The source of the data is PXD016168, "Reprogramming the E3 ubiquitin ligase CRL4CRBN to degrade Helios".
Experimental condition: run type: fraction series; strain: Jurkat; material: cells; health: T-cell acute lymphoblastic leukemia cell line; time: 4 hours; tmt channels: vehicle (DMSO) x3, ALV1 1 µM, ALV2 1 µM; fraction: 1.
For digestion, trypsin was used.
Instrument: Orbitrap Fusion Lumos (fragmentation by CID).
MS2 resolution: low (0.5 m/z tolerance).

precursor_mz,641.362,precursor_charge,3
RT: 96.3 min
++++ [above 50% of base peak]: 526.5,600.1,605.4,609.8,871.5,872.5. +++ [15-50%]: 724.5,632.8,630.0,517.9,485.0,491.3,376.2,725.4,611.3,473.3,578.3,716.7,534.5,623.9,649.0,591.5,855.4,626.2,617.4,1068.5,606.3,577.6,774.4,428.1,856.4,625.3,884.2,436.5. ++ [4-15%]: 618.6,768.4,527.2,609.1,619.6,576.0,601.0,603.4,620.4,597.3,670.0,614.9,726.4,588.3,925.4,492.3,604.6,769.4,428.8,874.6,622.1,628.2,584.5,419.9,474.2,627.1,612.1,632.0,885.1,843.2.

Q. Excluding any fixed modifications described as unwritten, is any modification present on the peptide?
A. Yes, it has a TMT 6/10/11-plex tag on K14.

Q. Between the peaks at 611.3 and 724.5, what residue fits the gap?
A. The gap is 113.2, which matches leucine or isoleucine (L/I), residue mass 113.1.

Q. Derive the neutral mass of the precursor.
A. 1921.064 Da, the result of (m/z minus 1.00728) times 3.

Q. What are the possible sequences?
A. RLNQVIFPVSYNDK[TMT6plex]
Estimated probability: 99%
Close rivals: none

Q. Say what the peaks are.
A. y(1) = 376.2; b(7) 2+ = 436.5; b(8) 2+ = 485.0; y(2) = 491.3; y(2) M+1 = 492.3; y(7) 2+ = 526.5; b(9) 2+ = 534.5; y(3)-NH3 = 588.3; y(8) 2+ = 600.1; y(3) = 605.4; y(3) M+1 = 606.3; b(5) = 611.3; b(5) M+1 = 612.1; b(6) = 724.5; y(4) = 768.4; b(13) 2+ = 774.4; y(5) = 855.4; b(7) = 871.5